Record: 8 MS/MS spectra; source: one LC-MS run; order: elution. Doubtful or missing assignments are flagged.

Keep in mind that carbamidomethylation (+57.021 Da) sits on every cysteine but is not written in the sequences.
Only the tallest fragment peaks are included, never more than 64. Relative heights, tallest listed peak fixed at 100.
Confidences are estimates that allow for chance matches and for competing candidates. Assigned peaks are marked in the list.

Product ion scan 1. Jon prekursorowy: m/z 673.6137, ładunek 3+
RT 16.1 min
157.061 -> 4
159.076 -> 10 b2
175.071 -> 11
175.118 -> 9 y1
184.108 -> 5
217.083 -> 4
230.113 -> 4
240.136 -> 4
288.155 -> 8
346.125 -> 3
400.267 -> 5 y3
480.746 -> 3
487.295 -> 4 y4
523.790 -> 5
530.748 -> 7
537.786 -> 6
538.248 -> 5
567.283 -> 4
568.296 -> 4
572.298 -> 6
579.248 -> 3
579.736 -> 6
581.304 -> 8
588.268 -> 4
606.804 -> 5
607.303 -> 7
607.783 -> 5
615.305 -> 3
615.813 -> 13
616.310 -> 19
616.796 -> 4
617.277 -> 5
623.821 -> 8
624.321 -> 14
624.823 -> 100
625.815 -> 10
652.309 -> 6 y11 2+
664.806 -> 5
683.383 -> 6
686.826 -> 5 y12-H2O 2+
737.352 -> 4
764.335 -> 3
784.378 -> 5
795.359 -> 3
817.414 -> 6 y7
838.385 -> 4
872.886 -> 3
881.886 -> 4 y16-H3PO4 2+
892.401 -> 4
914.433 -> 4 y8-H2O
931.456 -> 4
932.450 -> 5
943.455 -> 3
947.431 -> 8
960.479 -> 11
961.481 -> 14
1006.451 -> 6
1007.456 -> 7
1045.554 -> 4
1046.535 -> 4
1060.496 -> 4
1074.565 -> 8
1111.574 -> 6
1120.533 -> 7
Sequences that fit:
  SASS(+79.97)DTSEELN(+0.98)SQDSPKR (moderate, 75%)

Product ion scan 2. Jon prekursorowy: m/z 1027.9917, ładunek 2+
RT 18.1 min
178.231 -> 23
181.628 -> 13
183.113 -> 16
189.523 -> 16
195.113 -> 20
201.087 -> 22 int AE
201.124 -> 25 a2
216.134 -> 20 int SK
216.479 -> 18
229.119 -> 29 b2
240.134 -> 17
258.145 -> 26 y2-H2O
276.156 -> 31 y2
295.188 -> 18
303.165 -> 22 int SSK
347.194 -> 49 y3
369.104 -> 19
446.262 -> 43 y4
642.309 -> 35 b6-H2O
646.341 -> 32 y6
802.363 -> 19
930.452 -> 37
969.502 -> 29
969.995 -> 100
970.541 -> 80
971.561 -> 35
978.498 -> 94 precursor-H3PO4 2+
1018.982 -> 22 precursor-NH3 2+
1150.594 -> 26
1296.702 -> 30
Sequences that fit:
  EVSSKEEQS(+79.97)PVKAEVAEK with an M+1 precursor (moderate, 70%)
  EVSS(+79.97)KEEQSPVKAEVAEK with an M+1 precursor (very low, 10%)
  EVS(+79.97)SKEEQSPVKAEVAEK with an M+1 precursor (very low, 10%)
The peaks do not settle the modification site.

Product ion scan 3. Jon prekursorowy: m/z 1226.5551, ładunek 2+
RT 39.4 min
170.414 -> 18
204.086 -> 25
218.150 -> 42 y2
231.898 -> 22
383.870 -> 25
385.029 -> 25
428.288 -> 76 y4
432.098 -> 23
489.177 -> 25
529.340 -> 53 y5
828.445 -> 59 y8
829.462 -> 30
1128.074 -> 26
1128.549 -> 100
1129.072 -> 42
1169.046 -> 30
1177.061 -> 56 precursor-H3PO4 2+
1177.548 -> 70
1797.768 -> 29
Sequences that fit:
  LDNTPASPPRS(+79.97)PT(+79.97)EPSDTPIAK with an M+1 precursor (very low, 20%)
  LDNT(+79.97)PASPPRS(+79.97)PTEPSDTPIAK with an M+1 precursor (very low, 15%)
  LDNTPAS(+79.97)PPRS(+79.97)PTEPSDTPIAK with an M+1 precursor (very low, 15%)
The peaks do not settle the modification site.

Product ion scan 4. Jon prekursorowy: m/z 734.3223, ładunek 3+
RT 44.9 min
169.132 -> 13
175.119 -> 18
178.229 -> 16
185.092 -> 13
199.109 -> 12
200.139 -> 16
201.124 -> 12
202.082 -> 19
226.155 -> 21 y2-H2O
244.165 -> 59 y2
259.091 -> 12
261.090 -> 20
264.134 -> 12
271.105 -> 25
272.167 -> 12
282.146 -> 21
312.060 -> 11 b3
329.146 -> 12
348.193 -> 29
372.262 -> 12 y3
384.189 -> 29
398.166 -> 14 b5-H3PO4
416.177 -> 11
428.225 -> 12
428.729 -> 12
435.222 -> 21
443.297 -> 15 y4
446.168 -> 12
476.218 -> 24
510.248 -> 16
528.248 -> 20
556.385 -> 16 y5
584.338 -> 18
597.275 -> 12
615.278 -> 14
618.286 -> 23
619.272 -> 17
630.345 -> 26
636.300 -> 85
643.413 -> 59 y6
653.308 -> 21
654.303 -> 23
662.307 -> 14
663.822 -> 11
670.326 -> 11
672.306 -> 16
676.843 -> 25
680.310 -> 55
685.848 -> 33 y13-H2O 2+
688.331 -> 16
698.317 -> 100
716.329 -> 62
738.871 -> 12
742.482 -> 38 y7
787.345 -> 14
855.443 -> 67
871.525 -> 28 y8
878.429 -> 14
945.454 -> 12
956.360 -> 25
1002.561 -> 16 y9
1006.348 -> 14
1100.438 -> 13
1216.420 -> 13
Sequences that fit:
  SGS(+79.97)PSDNSGAEEMEVSLAKPK with an M+1 precursor (low, 40%)
  SGSPSDNS(+79.97)GAEEMEVSLAKPK with an M+1 precursor (very low, 35%)
  S(+79.97)GSPSDNSGAEEMEVSLAKPK with an M+1 precursor (very low, 15%)
  SGSPS(+79.97)DNSGAEEMEVSLAKPK with an M+1 precursor (very low, 10%)
The peaks do not settle the modification site.

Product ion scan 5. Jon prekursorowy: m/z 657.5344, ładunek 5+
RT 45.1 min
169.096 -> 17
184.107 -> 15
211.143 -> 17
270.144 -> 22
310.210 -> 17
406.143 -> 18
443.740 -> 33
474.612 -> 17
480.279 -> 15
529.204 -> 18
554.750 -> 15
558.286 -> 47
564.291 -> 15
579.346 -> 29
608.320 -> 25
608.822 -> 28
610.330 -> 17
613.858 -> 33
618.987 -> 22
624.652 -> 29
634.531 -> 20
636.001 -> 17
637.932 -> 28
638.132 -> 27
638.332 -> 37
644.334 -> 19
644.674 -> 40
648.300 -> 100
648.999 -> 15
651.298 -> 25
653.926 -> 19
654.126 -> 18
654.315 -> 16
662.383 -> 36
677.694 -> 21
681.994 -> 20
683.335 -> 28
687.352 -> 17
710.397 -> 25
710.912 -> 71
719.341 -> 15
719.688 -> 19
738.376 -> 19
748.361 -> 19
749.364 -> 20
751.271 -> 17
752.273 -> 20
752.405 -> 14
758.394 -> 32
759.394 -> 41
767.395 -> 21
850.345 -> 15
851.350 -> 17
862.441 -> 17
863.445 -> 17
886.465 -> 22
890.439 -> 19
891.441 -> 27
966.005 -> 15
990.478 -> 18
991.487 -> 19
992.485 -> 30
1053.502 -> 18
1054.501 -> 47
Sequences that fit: unidentified

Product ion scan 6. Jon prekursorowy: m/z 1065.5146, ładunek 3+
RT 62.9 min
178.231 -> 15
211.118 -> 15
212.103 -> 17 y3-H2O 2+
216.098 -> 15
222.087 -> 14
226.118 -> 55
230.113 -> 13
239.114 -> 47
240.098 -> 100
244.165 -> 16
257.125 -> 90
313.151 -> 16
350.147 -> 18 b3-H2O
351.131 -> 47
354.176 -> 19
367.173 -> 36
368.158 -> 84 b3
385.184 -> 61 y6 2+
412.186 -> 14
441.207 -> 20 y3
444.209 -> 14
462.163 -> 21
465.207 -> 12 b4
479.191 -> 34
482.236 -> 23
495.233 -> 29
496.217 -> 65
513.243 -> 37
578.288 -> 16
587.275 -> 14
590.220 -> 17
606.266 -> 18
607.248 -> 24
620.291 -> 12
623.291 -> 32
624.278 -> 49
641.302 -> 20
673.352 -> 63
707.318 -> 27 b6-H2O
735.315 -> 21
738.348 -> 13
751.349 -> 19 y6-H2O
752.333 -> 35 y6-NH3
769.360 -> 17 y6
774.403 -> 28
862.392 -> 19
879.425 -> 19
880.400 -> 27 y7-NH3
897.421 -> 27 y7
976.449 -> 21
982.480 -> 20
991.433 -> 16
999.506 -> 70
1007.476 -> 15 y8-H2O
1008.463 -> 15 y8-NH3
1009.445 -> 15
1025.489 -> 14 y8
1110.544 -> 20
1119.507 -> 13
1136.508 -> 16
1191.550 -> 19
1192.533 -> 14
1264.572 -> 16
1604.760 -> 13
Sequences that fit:
  TEHPM(+15.99)IGTTNQGQIQTNVTTKQDNVT(+79.97)IK with an M+1 precursor (low, 45%)

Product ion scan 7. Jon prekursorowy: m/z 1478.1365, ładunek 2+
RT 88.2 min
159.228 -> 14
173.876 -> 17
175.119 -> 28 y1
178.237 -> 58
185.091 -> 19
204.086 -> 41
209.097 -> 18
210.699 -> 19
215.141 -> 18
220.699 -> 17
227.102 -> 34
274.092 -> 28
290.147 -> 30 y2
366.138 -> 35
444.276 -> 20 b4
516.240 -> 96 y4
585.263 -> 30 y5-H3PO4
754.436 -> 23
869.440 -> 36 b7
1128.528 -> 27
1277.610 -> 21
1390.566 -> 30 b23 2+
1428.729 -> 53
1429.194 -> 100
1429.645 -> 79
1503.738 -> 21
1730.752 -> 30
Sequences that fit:
  KTTLYFDEEPELEMESLTDS(+79.97)PEDR with an M+1 precursor (moderate, 80%)

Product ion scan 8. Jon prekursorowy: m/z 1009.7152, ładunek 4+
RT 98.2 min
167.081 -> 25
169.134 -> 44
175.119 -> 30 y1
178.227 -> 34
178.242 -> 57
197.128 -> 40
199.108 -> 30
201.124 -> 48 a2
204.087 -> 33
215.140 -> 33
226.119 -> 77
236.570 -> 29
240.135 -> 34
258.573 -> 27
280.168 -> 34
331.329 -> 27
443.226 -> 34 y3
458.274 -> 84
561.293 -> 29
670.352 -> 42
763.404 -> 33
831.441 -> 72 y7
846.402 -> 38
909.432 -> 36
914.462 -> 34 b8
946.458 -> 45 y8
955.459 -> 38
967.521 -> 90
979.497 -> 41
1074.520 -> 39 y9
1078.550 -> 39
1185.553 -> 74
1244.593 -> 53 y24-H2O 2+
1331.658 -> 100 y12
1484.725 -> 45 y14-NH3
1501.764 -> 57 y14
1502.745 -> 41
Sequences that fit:
  LDLEEKEGS(+79.97)LS(+79.97)PASVSSDTLSDLGISGLQDGLAFHMR with an M+1 precursor (very low, 10%)
  LDLEEKEGSLS(+79.97)PASVSSDTLS(+79.97)DLGISGLQDGLAFHMR with an M+1 precursor (very low, 5%)
  LDLEEKEGSLS(+79.97)PAS(+79.97)VSSDTLSDLGISGLQDGLAFHMR with an M+1 precursor (very low, 5%)
  LDLEEKEGSLS(+79.97)PASVS(+79.97)SDTLSDLGISGLQDGLAFHMR with an M+1 precursor (very low, 5%)
The peaks do not settle the modification site.

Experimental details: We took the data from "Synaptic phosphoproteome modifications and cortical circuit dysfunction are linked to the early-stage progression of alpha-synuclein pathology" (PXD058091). The analysed material came from Mus musculus. Conditions of this sample: strain: C57; material: sensorimotor cortex homogenate; treatment: monomeric alpha-synuclein (control); time: 3 months post-injection; extract: phosphopeptide enrichment (PolyMAC). Enzyme: trypsin. Mass spectrometer: Orbitrap Fusion Lumos. Fragmentation method: HCD.